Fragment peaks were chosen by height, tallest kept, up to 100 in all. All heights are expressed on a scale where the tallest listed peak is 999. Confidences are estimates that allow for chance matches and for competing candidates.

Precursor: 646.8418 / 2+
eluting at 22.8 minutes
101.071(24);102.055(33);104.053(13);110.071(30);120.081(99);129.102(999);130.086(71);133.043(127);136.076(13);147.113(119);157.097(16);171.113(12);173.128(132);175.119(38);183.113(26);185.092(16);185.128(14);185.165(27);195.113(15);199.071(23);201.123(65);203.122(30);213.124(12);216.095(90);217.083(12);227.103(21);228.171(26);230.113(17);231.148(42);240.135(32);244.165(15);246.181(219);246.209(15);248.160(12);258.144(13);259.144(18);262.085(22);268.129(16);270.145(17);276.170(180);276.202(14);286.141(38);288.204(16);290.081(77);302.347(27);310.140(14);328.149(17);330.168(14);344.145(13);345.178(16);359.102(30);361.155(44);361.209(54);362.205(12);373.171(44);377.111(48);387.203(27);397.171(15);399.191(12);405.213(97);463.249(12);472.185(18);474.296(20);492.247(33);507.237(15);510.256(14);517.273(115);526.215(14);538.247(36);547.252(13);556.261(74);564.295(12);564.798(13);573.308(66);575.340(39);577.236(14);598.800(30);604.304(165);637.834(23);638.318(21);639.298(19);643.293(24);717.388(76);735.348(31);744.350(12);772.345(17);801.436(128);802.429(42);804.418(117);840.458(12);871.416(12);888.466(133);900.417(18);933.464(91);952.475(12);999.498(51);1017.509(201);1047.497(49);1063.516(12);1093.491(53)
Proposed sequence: FKESPETIDVK - confident, 99%
Mods: none | Formula: C58H93N13O20 | Calculated mass: 1291.6660 Da | Precursor error: +2.4 ppm
Fragment matches: 102.055: imm E; 120.081: imm F; 129.102: y1-H2O; 130.086: y1-NH3; 147.113: y1; 228.171: y2-H2O; 246.181: y2; 259.144: b2-NH3; 276.170: b2; 310.140: internal-PET-H2O; 328.149: internal-PET; 330.168: internal-TID; 345.178: internal-KES; 361.209: y3; 387.203: b3-H2O; 405.213: b3; 474.296: y4; 492.247: b4; 556.261: internal-PETID; 564.798: y10-NH3 2+; 573.308: y10 2+; 575.340: y5; 637.834: prec-H2O 2+; 801.436: y7; 888.466: y8; 999.498: y9-H2O; 1017.509: y9; 1047.497: b9
Likely co-fragmented peptide: SLC(cam)ESISPSASR (2+), giving 175.119: y1; 201.123: b2; 361.155: b3; 517.273: y5; 604.304: y6; 717.388: y7; 804.418: y8; 933.464: y9; 1093.491: y10

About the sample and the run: Organism(s): Giardia duodenalis assemblage B. Sample conditions: strain: WBC6; material: trophozoites; genotype: wild type (untransfected); medium: modified TYI-S-33. The proteins underwent trypsin digestion. Acquisition details: instrument Q Exactive HF, fragmentation HCD.